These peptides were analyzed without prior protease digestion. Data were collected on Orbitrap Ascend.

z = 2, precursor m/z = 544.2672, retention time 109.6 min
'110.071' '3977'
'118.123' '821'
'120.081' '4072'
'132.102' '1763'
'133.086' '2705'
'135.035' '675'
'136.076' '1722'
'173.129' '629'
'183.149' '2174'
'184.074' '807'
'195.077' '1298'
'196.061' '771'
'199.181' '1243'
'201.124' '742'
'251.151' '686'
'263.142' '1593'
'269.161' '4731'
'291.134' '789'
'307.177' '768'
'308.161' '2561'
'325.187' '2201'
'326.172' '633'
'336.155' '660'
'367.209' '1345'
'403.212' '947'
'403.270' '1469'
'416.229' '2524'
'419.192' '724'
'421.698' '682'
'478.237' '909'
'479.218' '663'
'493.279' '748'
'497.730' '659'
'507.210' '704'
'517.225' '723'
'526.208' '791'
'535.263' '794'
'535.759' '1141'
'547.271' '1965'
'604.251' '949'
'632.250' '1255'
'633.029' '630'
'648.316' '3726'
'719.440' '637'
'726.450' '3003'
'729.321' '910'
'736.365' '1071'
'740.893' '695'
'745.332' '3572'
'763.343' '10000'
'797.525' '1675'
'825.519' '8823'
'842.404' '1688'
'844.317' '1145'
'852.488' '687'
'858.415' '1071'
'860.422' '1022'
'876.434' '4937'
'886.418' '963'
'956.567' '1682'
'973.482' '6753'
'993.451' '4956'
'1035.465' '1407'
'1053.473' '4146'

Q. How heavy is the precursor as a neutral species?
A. It is 1086.520 Da, since (m/z − 1.00728) × 2 gives that value.

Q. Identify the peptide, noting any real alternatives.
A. NPIDTMFHL
How sure: confident

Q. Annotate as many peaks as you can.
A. y1 132.102 | y2 269.161 | y3 416.229 | y4 547.271 | y5 648.316 | y6 763.343 | y7 876.434 | y8 973.482 | b3 325.187 | y2-H2O 251.151 | y6-H2O 745.332 | y7-H2O 858.415 | y8-H2O++ 478.237 | b2-NH3 195.077 | b3-H2O 307.177 | b3-NH3 308.161 | precursor-H2O++ 535.263 | precursor-NH3++ 535.759 | int(PID) 326.172 | int(TMFH) 517.225 | H immonium 110.071 | F immonium 120.081

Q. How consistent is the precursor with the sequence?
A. The deviation from the calculated m/z of 544.2657 is +2.8 ppm.

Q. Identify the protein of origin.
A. Solute carrier family 35 member C2 (SLC35C2, Q9NQQ7), residues 196 to 204.

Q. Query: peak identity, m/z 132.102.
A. The peak at m/z 132.102 is y1: the last residue (L), charge 1+.

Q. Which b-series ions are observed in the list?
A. b3.